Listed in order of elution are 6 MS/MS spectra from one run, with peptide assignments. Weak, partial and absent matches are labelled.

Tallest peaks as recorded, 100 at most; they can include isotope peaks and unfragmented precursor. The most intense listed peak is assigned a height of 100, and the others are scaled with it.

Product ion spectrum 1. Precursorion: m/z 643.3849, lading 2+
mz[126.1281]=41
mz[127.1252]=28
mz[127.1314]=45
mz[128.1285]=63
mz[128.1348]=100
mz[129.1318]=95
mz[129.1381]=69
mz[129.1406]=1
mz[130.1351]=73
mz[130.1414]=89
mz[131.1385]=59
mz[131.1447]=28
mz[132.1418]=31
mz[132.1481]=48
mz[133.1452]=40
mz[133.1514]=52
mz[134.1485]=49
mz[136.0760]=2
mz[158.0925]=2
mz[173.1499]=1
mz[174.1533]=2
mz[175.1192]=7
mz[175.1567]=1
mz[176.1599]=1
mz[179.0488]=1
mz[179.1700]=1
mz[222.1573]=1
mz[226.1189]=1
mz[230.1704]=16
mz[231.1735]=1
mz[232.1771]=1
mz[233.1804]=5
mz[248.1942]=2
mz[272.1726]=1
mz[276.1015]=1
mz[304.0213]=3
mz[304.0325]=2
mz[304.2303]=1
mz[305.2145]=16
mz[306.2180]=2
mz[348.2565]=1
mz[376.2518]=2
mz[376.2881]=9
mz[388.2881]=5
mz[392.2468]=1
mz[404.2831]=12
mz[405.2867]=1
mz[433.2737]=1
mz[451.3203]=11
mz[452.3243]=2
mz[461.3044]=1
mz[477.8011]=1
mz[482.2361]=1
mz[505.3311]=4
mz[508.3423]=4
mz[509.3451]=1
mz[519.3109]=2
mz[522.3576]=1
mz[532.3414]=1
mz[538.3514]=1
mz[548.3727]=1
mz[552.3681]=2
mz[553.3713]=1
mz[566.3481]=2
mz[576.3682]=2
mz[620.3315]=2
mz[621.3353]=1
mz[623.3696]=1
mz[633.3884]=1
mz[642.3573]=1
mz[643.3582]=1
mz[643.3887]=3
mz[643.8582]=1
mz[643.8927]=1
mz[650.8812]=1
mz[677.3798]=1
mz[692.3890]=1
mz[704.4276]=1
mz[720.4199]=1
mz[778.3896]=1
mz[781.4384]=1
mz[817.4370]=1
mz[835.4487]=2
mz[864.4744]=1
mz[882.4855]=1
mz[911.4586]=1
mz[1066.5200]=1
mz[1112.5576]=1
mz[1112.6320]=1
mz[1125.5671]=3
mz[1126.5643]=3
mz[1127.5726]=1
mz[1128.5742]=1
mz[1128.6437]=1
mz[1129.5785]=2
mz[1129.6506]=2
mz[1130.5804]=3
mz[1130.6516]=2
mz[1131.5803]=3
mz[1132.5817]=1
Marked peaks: 451.3203 y1 +K[TMTpro], 508.3423 y2 +G, 623.3696 y3 +D, 781.4384 y5 +AS, 882.4855 y6 +T, 404.2831 b1 +[TMTpro]-V, 505.3311 b2 +T, 576.3682 b3 +A, 835.4487 b6 +SDG, 692.3890 y4-H2O, 864.4744 y6-H2O, 817.4370 b6-H2O, 376.2881 a1, 548.3727 a3, 643.3887 precursor++, 305.2145 tag ion, 126.1281 tag reporter, 127.1252 tag reporter, 127.1314 tag reporter, 128.1285 tag reporter, 128.1348 tag reporter, 129.1318 tag reporter, 129.1381 tag reporter, 129.1406 tag reporter, 130.1351 tag reporter, 130.1414 tag reporter, 131.1385 tag reporter, 131.1447 tag reporter, 132.1418 tag reporter, 132.1481 tag reporter, 133.1452 tag reporter, 133.1514 tag reporter, 134.1485 tag reporter, 306.2180 tag ion iso1, 405.2867 b1 iso1, 452.3243 y1 iso1, 509.3451 y2 iso1, 643.8927 precursor++ iso1
Ranked matches:
  [TMTpro]-VTASDGK[TMTpro] (confidence 0.70)

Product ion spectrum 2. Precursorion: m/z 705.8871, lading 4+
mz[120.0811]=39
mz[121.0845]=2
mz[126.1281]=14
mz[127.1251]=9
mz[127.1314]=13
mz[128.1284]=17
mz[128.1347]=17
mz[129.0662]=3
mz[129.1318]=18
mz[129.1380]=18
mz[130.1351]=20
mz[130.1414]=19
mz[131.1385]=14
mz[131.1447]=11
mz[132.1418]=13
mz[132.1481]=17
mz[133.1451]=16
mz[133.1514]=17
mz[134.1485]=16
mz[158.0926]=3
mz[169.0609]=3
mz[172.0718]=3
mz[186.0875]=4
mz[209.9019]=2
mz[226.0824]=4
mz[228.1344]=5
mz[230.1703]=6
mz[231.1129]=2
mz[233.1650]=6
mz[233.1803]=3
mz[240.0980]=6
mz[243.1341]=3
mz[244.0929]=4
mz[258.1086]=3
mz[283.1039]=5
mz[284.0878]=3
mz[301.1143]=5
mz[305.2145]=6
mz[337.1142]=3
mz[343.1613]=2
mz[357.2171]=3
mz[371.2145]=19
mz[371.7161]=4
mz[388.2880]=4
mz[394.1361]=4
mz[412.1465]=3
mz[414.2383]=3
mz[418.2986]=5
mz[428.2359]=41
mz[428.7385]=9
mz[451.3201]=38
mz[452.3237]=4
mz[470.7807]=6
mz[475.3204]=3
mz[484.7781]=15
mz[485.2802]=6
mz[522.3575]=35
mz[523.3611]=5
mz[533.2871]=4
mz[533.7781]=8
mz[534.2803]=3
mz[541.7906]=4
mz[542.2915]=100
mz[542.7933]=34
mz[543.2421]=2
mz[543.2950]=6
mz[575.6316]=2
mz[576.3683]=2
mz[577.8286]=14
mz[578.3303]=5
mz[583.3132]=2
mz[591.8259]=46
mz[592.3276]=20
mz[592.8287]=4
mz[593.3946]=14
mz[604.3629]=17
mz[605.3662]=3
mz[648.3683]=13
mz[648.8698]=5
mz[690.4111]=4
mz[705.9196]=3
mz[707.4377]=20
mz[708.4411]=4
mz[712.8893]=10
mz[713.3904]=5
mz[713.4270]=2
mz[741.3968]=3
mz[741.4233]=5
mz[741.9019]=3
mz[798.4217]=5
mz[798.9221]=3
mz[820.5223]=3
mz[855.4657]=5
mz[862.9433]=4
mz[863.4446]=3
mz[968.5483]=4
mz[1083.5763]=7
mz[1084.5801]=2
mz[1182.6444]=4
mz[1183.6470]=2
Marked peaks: none made
Ranked matches: unidentified

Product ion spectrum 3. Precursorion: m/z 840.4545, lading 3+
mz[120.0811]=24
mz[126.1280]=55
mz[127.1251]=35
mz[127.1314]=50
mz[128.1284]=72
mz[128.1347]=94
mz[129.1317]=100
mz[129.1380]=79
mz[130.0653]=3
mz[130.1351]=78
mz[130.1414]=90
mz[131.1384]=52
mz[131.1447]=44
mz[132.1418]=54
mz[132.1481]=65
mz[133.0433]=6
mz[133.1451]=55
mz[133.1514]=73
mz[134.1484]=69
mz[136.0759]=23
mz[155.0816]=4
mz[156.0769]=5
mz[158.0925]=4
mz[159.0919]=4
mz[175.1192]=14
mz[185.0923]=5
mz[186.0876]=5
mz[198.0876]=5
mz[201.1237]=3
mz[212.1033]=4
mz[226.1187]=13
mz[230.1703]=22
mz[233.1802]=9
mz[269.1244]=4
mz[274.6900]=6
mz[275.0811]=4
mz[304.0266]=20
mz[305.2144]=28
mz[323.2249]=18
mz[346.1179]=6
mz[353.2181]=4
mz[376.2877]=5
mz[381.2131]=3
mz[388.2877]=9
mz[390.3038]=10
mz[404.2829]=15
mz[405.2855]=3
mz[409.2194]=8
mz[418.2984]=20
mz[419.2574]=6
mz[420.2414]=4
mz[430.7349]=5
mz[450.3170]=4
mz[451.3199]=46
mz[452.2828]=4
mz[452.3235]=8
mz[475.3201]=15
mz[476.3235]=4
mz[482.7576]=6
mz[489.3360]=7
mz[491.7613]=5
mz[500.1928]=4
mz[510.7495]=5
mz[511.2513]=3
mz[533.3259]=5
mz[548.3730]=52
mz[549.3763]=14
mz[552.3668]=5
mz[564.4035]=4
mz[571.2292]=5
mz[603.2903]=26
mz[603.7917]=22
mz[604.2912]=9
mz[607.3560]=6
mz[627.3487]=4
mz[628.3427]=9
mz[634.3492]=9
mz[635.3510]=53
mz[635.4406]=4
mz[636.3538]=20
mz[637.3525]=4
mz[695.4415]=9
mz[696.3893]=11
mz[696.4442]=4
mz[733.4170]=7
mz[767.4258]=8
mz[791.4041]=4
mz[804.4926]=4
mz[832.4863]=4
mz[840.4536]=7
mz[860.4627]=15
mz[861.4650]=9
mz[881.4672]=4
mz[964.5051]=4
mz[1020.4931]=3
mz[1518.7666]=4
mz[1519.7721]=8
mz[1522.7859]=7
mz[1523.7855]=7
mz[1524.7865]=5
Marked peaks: none made
Ranked matches: unknown

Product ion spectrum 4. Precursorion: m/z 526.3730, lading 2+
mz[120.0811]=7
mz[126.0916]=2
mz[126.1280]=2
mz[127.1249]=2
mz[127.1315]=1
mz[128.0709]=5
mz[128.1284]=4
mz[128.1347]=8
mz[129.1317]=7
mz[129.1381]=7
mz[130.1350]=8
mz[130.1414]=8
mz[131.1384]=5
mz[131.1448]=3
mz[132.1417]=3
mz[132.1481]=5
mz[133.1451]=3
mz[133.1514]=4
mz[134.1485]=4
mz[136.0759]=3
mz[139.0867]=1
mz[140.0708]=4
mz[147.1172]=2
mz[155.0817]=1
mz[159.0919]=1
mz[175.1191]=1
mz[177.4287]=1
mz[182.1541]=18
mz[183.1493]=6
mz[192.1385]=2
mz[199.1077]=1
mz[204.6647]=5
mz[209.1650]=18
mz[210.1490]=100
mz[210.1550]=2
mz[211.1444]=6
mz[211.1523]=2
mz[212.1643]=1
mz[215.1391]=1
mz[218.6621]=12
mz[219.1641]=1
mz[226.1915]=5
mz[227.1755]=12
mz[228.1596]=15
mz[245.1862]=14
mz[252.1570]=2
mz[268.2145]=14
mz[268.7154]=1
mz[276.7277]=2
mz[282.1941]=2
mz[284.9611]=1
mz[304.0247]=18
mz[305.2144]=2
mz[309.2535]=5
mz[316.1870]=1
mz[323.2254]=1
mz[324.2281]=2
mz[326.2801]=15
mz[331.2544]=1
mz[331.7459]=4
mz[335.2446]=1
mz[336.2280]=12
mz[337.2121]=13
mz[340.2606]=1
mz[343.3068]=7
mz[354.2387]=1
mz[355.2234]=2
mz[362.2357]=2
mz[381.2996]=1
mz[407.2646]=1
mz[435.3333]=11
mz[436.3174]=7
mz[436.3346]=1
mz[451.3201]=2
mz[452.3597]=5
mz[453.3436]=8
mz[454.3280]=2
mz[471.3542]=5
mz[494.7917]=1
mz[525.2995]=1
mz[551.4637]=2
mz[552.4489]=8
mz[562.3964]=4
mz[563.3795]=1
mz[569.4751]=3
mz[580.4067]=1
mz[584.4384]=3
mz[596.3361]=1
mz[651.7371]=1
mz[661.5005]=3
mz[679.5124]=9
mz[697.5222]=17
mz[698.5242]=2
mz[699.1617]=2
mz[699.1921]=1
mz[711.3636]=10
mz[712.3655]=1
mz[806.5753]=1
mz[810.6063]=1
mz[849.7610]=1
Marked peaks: none made
Ranked matches: none found

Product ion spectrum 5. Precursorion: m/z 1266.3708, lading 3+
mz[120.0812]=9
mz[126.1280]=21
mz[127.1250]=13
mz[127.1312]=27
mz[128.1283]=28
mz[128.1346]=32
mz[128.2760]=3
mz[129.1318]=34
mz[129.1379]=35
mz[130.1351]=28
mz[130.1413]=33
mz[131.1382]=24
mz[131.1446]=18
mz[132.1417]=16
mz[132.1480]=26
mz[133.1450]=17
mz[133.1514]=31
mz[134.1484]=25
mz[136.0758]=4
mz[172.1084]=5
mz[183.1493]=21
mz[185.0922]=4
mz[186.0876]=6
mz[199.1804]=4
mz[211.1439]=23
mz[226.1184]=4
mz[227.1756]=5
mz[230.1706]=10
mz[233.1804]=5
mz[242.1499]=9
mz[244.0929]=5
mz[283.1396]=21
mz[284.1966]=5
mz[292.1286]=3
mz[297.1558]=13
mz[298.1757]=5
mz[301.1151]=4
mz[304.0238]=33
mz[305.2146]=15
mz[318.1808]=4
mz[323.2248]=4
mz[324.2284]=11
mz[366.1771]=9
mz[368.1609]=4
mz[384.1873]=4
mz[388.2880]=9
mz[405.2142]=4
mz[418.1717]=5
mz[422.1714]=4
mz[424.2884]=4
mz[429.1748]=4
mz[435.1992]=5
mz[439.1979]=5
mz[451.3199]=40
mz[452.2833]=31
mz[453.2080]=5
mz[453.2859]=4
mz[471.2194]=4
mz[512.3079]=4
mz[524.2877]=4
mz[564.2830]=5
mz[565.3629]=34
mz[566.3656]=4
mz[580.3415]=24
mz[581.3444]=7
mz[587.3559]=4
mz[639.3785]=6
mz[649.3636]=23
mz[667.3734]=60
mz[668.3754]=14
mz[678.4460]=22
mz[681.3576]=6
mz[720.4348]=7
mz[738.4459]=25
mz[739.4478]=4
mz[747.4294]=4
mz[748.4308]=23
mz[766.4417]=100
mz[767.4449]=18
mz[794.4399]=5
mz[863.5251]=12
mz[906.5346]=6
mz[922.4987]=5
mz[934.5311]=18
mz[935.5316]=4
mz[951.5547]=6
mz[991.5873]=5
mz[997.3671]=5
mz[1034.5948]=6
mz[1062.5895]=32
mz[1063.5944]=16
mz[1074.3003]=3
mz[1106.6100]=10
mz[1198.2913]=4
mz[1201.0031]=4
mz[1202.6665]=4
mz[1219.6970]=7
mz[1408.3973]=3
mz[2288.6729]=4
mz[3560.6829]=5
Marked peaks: none made
Ranked matches: no peptide assigned

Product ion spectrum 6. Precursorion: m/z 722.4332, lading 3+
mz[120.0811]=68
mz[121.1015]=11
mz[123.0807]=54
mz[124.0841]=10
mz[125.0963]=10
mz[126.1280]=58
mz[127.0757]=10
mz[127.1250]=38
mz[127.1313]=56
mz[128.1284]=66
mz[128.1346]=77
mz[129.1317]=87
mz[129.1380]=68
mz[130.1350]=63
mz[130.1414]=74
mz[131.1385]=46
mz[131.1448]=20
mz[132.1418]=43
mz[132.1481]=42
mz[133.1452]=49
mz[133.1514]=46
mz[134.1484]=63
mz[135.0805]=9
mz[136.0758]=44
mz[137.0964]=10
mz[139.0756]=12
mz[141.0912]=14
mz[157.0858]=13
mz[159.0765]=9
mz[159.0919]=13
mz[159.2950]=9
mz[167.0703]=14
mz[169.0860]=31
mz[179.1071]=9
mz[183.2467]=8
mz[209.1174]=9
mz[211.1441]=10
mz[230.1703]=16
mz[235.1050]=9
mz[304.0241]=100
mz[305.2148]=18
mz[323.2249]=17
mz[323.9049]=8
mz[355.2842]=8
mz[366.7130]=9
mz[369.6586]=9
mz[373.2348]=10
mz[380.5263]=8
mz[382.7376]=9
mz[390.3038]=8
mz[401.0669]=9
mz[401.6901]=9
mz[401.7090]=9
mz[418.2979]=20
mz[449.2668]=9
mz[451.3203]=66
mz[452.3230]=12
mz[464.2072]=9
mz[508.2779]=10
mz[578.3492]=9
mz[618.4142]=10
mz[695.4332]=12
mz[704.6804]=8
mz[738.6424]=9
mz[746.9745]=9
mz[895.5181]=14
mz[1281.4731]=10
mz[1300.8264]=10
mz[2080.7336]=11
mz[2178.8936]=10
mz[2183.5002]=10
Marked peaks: none made
Ranked matches: no confident match

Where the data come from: This one is from Rattus norvegicus. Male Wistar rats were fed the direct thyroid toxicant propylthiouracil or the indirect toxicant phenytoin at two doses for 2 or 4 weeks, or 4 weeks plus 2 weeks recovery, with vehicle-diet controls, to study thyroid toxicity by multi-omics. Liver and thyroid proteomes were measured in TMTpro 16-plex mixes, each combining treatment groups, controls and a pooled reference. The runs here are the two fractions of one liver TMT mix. Tissue lysed in RIPA buffer with inhibitors; SP3 digestion with trypsin; TMTpro 16-plex labelling; two fractions; nano-LC (UltiMate 3000, NanoMate ESI) on Q Exactive HF, top-15 data-dependent acquisition. Sample details: strain: Wistar (RjHan:WI), male; material: liver; fraction: 1. Protein digestion was performed with trypsin. The measurements used Q Exactive HF as the mass spectrometer and HCD for fragmentation.